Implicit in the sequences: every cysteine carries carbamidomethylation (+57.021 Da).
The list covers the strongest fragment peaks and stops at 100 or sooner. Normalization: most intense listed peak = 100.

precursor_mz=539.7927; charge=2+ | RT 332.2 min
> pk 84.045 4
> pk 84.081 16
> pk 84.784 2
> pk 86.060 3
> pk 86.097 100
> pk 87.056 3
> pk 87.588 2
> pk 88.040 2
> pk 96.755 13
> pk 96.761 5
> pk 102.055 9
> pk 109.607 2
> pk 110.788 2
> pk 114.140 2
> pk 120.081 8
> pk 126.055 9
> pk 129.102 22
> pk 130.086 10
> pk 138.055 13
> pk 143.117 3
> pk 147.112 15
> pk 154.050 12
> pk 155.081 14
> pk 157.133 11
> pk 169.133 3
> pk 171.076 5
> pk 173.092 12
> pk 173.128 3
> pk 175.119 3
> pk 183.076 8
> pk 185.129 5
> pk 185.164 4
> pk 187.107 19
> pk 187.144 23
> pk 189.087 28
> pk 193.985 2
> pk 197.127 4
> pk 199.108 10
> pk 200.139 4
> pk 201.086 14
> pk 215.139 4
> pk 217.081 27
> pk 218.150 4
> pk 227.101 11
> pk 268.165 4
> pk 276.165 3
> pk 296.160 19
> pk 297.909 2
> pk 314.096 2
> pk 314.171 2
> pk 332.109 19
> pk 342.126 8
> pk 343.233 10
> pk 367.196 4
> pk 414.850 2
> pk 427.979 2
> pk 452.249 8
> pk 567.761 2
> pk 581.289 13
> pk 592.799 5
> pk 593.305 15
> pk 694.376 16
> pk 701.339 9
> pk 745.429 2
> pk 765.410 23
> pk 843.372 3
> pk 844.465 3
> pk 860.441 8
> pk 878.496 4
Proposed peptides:
  EAIAIESFAK, near certain, 99%
Formula: C49H79N11O16 | Precursor mass error: +0.2 ppm | Backbone bonds with an ion: 7 of 9 | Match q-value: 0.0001 | From protein: T-complex protein 1 subunit beta (TRIADDRAFT_61824, B3SC24) | Measured neutral mass: 1077.571 Da
Fragment assignments: Imm-E-18 at 84.045, Imm-K-17 at 84.081, Imm-L/I at 86.097, a1 at 102.055, Imm-F at 120.081, y1-18 at 129.102, y1-17 at 130.086, y1 at 147.112, int(AI-28) at 157.133, a2 at 173.092, b2-18 at 183.076, int(AI) at 185.129, int(ES-28) at 189.087, y2-18 at 200.139, b2 at 201.086, int(ES) at 217.081, y2 at 218.150, b3-18 at 296.160, b3 at 314.171, b4-18 at 367.196, y4 at 452.249, y5 at 581.289, y6 at 694.376, y7 at 765.410, y8 at 878.496

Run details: Source organism: Trichoplax sp. H2. Recorded for this sample: material: whole animals. Protein digestion was performed with trypsin. Measured on Q Exactive (HCD).